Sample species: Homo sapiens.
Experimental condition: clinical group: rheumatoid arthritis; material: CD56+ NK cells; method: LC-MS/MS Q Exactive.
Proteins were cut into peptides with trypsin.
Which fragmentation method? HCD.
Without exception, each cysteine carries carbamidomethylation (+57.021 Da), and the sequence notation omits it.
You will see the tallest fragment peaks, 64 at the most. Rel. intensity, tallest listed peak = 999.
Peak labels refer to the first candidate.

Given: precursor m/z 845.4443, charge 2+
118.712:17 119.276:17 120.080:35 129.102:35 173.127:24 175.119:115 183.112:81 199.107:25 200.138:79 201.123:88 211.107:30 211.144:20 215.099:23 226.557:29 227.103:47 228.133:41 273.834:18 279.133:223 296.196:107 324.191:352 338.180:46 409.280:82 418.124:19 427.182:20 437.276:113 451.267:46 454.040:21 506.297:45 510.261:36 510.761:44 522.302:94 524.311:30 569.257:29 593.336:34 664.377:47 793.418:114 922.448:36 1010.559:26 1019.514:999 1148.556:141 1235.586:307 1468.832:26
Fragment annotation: 175.119 y1 +R | 338.180 y2 +Y | 451.267 y3 +L | 522.302 y4 +A | 593.336 y5 +A | 664.377 y6 +A | 793.418 y7 +E | 1019.514 y9 +PE | 510.261 y9^2+ | 1148.556 y10 +E | 1235.586 y11 +S | 228.133 b2 +QV | 211.107 b2-NH3 | 324.191 b3-NH3 | 437.276 b4-NH3 | 524.311 b5-NH3 | 200.138 a2 | 173.127 internal LS-CO | 183.112 internal LS-H2O | 199.107 internal EP-CO | 201.123 internal LS | 227.103 internal EP | 427.182 internal PEEA | 569.257 internal PEEAAA | 510.761 y9^2+ 13C
Candidates:
* QVLLSEPEEAAALYR with an M+1 precursor - 0.90
Modifications: none
Molecular formula: C75H121N19O25
Monoisotopic mass: 1687.8781 Da
Intensity explained: 79%
Organism: Homo sapiens
Neutral mass: 1688.874 Da (M+1 peak)